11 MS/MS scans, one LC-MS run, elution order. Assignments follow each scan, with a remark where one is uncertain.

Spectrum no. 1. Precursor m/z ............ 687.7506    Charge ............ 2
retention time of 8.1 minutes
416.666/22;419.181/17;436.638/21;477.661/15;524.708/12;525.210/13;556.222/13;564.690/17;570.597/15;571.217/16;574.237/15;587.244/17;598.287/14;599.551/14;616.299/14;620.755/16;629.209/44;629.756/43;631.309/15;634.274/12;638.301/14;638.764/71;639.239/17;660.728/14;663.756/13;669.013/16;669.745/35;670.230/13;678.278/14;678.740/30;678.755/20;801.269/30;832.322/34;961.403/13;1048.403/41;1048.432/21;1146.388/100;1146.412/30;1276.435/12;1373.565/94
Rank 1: VESEES(ph)GDEEGK
Conf.: strong
Close rivals: none in contention
Modifications: phosphorylation on S6
Explained intensity: 46%
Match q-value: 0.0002
Protein's organism: Homo sapiens
Observed mass: 1373.487 Da
Peak assignments: 416.666 = y8-H3PO4^2, 524.708 = y10-H3PO4^2, 525.210 = y10-H3PO4^2+i, 556.222 = b5-H2O, 564.690 = y10-H2O^2, 574.237 = b5, 629.209 = y11-H2O^2, 634.274 = y6, 638.764 = p-H3PO4^2, 678.740 = p-H2O^2, 801.269 = y7, 832.322 = y8-H3PO4, 1048.403 = y10-H3PO4, 1146.388 = y10

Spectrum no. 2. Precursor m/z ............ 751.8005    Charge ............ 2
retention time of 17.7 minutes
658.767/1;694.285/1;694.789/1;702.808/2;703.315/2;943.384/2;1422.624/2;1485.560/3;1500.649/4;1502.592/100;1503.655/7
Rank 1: DAGC(cam)RPY(ph)MAPER
Conf.: strong
Close rivals: none in contention
Modifications: carbamidomethylation on C4 and phosphorylation on Y7
Explained intensity: 87%
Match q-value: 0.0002
Protein's organism: Homo sapiens
Observed mass: 1501.586 Da
Peak assignments: 658.767 = y10^2, 694.285 = y11^2, 694.789 = y11^2+i, 702.808 = p-H3PO4^2, 703.315 = p-H3PO4^2+i, 943.384 = y7, 1502.592 = p

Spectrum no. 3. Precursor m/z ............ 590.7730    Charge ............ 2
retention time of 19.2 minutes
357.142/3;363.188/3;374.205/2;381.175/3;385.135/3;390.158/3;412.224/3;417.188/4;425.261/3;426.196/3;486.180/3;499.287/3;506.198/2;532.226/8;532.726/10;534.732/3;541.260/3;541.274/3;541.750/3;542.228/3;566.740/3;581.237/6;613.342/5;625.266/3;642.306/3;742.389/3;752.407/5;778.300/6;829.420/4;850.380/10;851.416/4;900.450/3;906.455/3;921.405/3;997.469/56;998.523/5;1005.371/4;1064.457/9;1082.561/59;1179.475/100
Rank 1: LS(ph)ASETSLHR
Conf.: strong
Close rivals: none in contention
Modifications: phosphorylation on S2
Explained intensity: 6%
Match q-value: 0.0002
Protein's organism: Homo sapiens
Observed mass: 1179.531 Da
Peak assignments: 363.188 = y6-NH3^2, 425.261 = y3, 613.342 = y5, 742.389 = y6, 829.420 = y7, 900.450 = y8

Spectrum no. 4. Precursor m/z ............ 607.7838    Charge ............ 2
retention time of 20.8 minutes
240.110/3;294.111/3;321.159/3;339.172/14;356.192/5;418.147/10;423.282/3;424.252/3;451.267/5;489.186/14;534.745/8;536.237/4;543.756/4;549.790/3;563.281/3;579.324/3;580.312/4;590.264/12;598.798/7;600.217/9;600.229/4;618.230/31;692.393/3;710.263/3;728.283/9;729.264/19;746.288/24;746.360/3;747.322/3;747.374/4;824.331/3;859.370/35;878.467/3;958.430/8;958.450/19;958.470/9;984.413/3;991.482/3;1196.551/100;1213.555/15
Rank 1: QQVLQEAY(ph)R
Conf.: very strong
Close rivals: none in contention
Modifications: phosphorylation on Y8
Explained intensity: 48%
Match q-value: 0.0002
Protein's organism: Homo sapiens
Observed mass: 1213.553 Da
Peak assignments: 339.172 = b3-NH3, 356.192 = b3, 418.147 = y2, 451.267 = b4-H2O, 489.186 = y3, 534.745 = y8-H2O^2, 543.756 = y8^2, 579.324 = b5-H2O, 580.312 = b5-NH3, 600.217 = y4-H2O, 618.230 = y4, 728.283 = y5-H2O, 729.264 = y5-NH3, 746.288 = y5, 859.370 = y6, 958.430 = y7

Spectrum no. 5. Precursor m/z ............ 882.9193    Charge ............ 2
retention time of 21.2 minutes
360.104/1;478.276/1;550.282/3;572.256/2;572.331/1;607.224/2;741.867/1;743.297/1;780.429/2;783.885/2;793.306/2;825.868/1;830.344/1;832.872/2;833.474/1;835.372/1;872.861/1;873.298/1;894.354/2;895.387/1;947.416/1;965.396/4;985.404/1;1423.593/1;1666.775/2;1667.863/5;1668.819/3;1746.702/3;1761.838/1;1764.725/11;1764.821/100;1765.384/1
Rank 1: ITEVSC(cam)KS(ph)PQPDPVK
Conf.: weak
Close rivals: none in contention
Observed mass: 1763.824 Da
Peak assignments: 780.429 = y7, 947.416 = y8, 985.404 = b8, 1764.821 = p

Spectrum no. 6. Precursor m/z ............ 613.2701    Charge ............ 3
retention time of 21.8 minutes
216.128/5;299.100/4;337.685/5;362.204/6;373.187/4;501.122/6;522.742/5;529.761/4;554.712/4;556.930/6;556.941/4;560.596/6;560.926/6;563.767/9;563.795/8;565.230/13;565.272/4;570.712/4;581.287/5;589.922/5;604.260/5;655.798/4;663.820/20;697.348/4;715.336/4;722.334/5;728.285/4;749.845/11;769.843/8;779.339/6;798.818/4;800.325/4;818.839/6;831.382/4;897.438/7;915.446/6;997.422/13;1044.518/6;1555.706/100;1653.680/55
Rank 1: ALGGDVS(ph)DQSLESHSQK
Conf.: moderate
Close rivals: ALGGDVSDQS(ph)LESHSQK - very weak
The doubt is over which residue is modified.
Protein's organism: Homo sapiens
Observed mass: 1836.788 Da
Peak assignments for the first candidate: 362.204 = y3, 663.820 = y12-H3PO4^2, 715.336 = y6, 749.845 = y14-H3PO4^2, 798.818 = y14^2, 818.839 = y15-NH3^2, 897.438 = y8-H2O, 915.446 = y8, 1555.706 = y15-H3PO4, 1653.680 = y15

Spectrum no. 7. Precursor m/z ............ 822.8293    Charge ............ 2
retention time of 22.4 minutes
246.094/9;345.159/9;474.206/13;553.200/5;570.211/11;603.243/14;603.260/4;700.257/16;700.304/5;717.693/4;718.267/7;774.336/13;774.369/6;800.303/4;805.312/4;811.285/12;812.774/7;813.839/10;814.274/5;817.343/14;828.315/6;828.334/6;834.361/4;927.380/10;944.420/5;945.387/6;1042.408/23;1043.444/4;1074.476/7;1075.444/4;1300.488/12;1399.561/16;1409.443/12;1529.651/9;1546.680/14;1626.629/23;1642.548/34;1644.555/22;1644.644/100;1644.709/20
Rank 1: MNVEEDVQEEQS(ph)K
Conf.: very strong
Close rivals: none in contention
Modifications: phosphorylation on S12
Explained intensity: 55%
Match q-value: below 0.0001
Protein's organism: Homo sapiens
Observed mass: 1643.644 Da
Peak assignments: 246.094 = b2, 345.159 = b3, 474.206 = b4, 553.200 = y4-H2O, 603.243 = b5, 700.257 = y5, 718.267 = b6, 800.303 = b7-NH3, 811.285 = y6-NH3, 817.343 = b7, 828.315 = y6, 927.380 = y7, 944.420 = y8-H3PO4, 945.387 = b8, 1042.408 = y8, 1300.488 = y10, 1399.561 = y11, 1644.644 = p

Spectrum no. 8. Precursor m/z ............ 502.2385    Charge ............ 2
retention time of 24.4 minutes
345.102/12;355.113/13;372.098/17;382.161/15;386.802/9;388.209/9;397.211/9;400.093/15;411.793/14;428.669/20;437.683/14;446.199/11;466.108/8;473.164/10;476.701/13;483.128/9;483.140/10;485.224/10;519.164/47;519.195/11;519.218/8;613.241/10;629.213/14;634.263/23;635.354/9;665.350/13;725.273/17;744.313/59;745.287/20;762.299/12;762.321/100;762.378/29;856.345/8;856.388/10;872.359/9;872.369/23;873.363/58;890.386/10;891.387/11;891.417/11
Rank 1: LQQY(ph)FPK
Conf.: very strong
Close rivals: none in contention
Modifications: phosphorylation on Y4
Explained intensity: 38%
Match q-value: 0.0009
Protein's organism: Homo sapiens
Observed mass: 1002.462 Da
Peak assignments: 519.164 = int QY(ph)F, 613.241 = b4, 634.263 = y4, 745.287 = y5-NH3, 762.321 = y5, 873.363 = y6-NH3, 890.386 = y6, 891.387 = y6+i

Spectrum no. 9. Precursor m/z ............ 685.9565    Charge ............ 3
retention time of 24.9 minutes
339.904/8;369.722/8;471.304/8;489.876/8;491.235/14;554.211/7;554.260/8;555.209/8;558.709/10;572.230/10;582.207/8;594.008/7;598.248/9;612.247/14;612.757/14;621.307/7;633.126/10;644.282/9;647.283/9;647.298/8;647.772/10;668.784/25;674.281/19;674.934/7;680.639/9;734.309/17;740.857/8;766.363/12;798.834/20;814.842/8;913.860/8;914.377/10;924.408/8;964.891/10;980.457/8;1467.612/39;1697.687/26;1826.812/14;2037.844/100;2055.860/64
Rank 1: QTETEMLY(ph)GSAPRT(ph)PSK
Conf.: weak
Close rivals: QTETEMLY(ph)GSAPRTPS(ph)K - very weak; QTETEMLY(ph)GS(ph)APRTPSK - very weak
The doubt is over which residue is modified.
Protein's organism: Homo sapiens
Observed mass: 2054.848 Da
Peak assignments for the first candidate: 369.722 = y7-H3PO4^2, 572.230 = b5-NH3, 612.247 = y10^2, 668.784 = y11^2, 734.309 = y12^2, 798.834 = y13^2, 980.457 = y9, 1467.612 = y12, 1697.687 = y14, 2055.860 = p

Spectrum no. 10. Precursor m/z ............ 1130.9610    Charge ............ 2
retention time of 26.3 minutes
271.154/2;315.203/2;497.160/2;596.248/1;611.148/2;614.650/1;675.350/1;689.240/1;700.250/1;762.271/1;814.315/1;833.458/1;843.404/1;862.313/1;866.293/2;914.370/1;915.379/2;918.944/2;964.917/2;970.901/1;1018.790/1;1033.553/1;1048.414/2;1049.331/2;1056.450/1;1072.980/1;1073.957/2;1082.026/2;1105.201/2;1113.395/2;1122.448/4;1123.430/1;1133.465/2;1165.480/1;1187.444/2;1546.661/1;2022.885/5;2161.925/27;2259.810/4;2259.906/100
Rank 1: ASWAS(ph)ENGETDAEGTQMTPAK
Conf.: very weak
Close rivals: AS(ph)WASENGETDAEGTQMTPAK - very weak; ASWASENGET(ph)DAEGTQMTPAK - very weak; ASWASENGETDAEGT(ph)QMTPAK - very weak
The doubt is over which residue is modified.
Observed mass: 2259.907 Da
Peak assignments for the first candidate: 315.203 = y3, 675.350 = y6, 914.370 = b9-H3PO4, 1113.395 = b10, 1122.448 = p-NH3^2

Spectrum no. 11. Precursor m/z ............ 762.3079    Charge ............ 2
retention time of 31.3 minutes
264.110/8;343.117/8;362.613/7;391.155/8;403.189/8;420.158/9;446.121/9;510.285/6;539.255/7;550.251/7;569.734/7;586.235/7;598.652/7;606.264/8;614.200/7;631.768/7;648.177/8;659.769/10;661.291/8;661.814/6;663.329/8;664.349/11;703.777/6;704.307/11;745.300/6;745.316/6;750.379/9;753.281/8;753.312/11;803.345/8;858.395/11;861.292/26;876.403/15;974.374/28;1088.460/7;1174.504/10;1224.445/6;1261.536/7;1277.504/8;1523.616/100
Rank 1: FDSSLLSS(ph)DDETK
Conf.: weak
Close rivals: FDSSLLSSDDET(ph)K - very weak; FDSSLLS(ph)SDDETK - very weak
The doubt is over which residue is modified.
Protein's organism: Homo sapiens
Observed mass: 1522.601 Da
Peak assignments for the first candidate: 550.251 = b5, 663.329 = b6, 750.379 = b7, 753.312 = p-H2O^2, 861.292 = y7, 876.403 = y8-H3PO4, 974.374 = y8, 1174.504 = y10, 1261.536 = y11, 1523.616 = p

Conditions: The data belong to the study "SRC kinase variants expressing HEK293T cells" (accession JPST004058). The sample was prepared from Homo sapiens. Recorded for this sample: strain: HEK293T; material: cell lysate; extract: TiO2 phosphopeptide enrichment. Proteins were subjected to digestion with trypsin.